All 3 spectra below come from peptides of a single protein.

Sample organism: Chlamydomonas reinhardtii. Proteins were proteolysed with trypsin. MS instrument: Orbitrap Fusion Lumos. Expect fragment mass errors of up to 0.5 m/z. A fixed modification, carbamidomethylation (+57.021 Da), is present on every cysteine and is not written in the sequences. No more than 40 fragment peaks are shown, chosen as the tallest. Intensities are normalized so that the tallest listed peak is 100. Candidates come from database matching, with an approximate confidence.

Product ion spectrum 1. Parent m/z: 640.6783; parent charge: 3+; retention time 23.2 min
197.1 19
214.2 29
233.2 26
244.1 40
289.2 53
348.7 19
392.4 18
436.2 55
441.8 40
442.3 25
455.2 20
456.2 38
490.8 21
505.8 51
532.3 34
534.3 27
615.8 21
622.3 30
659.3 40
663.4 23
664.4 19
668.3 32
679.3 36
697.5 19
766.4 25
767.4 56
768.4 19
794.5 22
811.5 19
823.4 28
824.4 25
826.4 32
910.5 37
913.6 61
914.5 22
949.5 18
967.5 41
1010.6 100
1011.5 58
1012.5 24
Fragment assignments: 244.1 y2 +PK; 532.3 y4 +CK; 663.4 y5 +M; 826.4 y6 +Y; 913.6 y7 +S; 1010.6 y8 +P; 505.8 y8²⁺; 214.2 b2 +VN; 910.5 b8; 197.1 b2-NH3; 456.2 b4 or b8²⁺; 914.5 y7 isotope; 1011.5 y8 isotope
Best hit: VNNKKVNIPSYMCKPK
ID confidence: 99%
Alternatives: none

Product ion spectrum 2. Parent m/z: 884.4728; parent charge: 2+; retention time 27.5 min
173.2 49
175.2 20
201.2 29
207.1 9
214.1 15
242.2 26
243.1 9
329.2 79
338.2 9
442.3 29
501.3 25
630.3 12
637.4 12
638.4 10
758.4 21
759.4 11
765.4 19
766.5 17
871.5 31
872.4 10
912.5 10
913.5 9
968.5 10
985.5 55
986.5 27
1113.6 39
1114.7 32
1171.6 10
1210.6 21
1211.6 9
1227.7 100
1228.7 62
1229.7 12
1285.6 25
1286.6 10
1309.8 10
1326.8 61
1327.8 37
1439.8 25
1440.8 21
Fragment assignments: 175.2 y1 +R; 338.2 y2 +Y; 501.3 y3 +Y; 630.3 y4 +E; 758.4 y5 +Q; 871.5 y6 +L; 985.5 y7 +N; 1113.6 y8 +K; 1227.7 y9 +N; 1326.8 y10 +V; 1439.8 y11 +L; 201.2 b2 +SL; 329.2 b3 +Q; 442.3 b4 +L; 968.5 y7-NH3; 1210.6 y9-NH3; 1309.8 y10-NH3; 637.4 b6-H2O; 173.2 a2; 759.4 y5 isotope; 872.4 y6 isotope; 986.5 y7 isotope; 1114.7 y8 isotope; 1211.6 y9-NH3 isotope; 1228.7 y9 isotope; 1327.8 y10 isotope; 1440.8 y11 isotope
Best hit: SLQLVNKNLQEYYR
ID confidence: 99%
Alternatives: none

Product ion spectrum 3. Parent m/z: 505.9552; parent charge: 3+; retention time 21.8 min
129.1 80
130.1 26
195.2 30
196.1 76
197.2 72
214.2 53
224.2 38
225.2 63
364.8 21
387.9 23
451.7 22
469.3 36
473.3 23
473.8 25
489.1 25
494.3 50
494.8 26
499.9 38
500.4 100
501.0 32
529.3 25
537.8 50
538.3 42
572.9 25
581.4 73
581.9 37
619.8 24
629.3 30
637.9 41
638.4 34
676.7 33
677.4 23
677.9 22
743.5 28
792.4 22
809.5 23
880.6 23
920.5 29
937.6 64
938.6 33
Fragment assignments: 743.5 y6; 880.6 y7 +H; 937.6 y8 +G; 469.3 y8²⁺; 537.8 y9²⁺ +H; 581.4 y10²⁺ +S; 637.9 y11²⁺ +I; 129.1 y1-H2O; 920.5 y8-NH3; 224.2 b2-H2O; 214.2 a2; 619.8 b11-NH3²⁺ or b11-H2O²⁺; 629.3 y11-NH3²⁺ or y11-H2O²⁺; 499.9 prec-H2O³⁺; 938.6 y8 isotope
Best hit: QLISHGHIRVNNK
ID confidence: 99%
Alternatives: none

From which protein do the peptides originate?
Small ribosomal subunit protein uS4c (rps4, P48270).

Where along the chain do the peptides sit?
QLISHGHIRVNNK (130-142), VNNKKVNIPSYMCKPK (139-154), SLQLVNKNLQEYYR (165-178).

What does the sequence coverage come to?
Coverage: 39 of 257 residues, 15%.